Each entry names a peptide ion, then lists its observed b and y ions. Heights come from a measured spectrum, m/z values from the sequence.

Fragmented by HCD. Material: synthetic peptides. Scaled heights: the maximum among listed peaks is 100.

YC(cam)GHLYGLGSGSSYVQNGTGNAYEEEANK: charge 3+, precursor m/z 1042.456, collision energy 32
131.081: 2 y2++
147.113: 33 y1
261.156: 63 y2
324.101: 15 b2
332.193: 45 y3
461.235: 65 y4
477.214: 2 y8++
518.182: 33 b4
554.748: 3 b10++
583.258: 23 b11++
590.278: 63 y5
626.774: 4 b12++
631.266: 43 b5
670.290: 23 b13++
719.321: 54 y6
751.822: 36 b14++
762.832: 8 y14++
794.329: 43 b6
812.366: 4 y15++
851.350: 37 b7
865.386: 3 b16++
882.384: 80 y7
950.918: 13 b18++
953.421: 50 y8
964.435: 43 b8
1021.456: 32 b9
1052.956: 1 y20++
1067.464: 39 y9
1081.467: 5 y21++
1108.488: 30 b10
1122.492: 7 b22++
1124.485: 100 y10
1165.510: 14 b11
1166.520: 11 y23++
1225.533: 44 y11
1252.542: 13 b12
1282.555: 73 y12
1333.067: 5 b25++
1339.574: 30 b13
1396.598: 99 y13
1397.588: 38 b26++
1502.637: 21 b14
1524.656: 23 y14
1601.705: 18 b15
1623.724: 18 y15
1729.764: 12 b16

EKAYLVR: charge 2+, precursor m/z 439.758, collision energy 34
175.119: 100 y1
258.145: 6 b2
329.182: 48 b3
375.237: 2 y6++
387.271: 61 y3
605.329: 2 b5

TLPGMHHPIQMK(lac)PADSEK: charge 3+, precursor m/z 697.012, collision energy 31
147.113: 25 y1
215.139: 37 b2
275.129: 3 y5++
276.155: 4 y2
319.160: 1 b6++
323.656: 11 y6++
363.187: 25 y3
369.213: 6 b4
423.714: 2 y7++
478.214: 13 y4
489.234: 1 y8++
500.254: 1 b5
549.251: 2 y5
553.263: 5 y9++
622.307: 1 b11++
637.313: 1 b6
646.304: 100 y6
658.332: 10 y11++
722.365: 5 b12++
726.861: 12 y12++
774.372: 2 b7
795.391: 4 y13++
806.410: 1 b14++
846.420: 10 y7
860.911: 5 y14++
889.422: 13 y15++
937.948: 78 y16++
977.461: 18 y8
984.508: 1 b9
1105.519: 10 y9
1112.567: 1 b10
1218.604: 1 y10
1315.656: 24 y11
1452.715: 2 y12

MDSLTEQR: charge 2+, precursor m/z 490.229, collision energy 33
175.119: 28 y1
267.138: 1 y4++
303.178: 38 y2
432.220: 19 y3
447.191: 3 b4
533.268: 97 y4
646.352: 100 y5

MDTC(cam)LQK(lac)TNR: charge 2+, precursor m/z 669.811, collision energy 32
175.119: 39 y1
247.075: 48 b2
289.162: 100 y2
348.122: 18 b3
359.696: 1 y5++
390.210: 38 y3
590.326: 53 y4
718.384: 97 y5
831.468: 58 y6
1164.502: 1 b9
1207.574: 1 y9